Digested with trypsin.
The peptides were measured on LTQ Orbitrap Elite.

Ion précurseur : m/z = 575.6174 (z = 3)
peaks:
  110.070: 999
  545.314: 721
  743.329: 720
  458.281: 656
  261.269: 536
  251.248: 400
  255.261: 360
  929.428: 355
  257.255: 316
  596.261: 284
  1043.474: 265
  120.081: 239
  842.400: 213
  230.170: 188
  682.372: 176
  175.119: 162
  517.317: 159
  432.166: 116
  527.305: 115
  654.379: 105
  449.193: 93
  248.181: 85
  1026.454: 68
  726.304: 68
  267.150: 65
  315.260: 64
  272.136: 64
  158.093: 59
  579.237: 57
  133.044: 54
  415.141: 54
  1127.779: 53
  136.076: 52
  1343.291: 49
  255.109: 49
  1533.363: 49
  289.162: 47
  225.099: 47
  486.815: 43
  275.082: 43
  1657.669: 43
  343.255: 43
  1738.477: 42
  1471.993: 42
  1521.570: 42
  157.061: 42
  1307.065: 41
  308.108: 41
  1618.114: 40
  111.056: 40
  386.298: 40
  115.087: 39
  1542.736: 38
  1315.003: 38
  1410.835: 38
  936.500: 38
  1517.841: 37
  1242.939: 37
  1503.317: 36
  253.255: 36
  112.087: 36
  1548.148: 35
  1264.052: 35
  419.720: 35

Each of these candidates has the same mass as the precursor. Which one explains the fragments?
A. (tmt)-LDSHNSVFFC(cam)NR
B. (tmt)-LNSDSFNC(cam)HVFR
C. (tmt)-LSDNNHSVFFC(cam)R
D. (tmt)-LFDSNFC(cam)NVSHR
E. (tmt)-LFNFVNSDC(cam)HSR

It's A: (tmt)-LDSHNSVFFC(cam)NR. Match counts for b and y ions: 13 for A, 2 for B, 3 for C, 2 for D and 2 for E.

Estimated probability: 99%
Fragment ions: 175.119 -> y1+; 289.162 -> y2+; 449.193 -> y3+; 225.099 -> y3++; 596.261 -> y4+; 743.329 -> y5+; 842.400 -> y6+; 929.428 -> y7+; 1043.474 -> y8+; 343.255 -> b1+; 458.281 -> b2+; 545.314 -> b3+; 682.372 -> b4+; 158.093 -> y1-NH3+; 272.136 -> y2-NH3+; 432.166 -> y3-NH3+; 579.237 -> y4-NH3+; 726.304 -> y5-NH3+; 1026.454 -> y8-NH3+; 527.305 -> b3-H2O+; 315.260 -> a1+; 517.317 -> a3+; 654.379 -> a4+; 275.082 -> int(C(cam)N); 308.108 -> int(FC(cam)); 110.070 -> H immonium; 112.087 -> R-NH3 immonium; 120.081 -> F immonium; 133.044 -> C(cam) immonium; 230.170 -> whole tag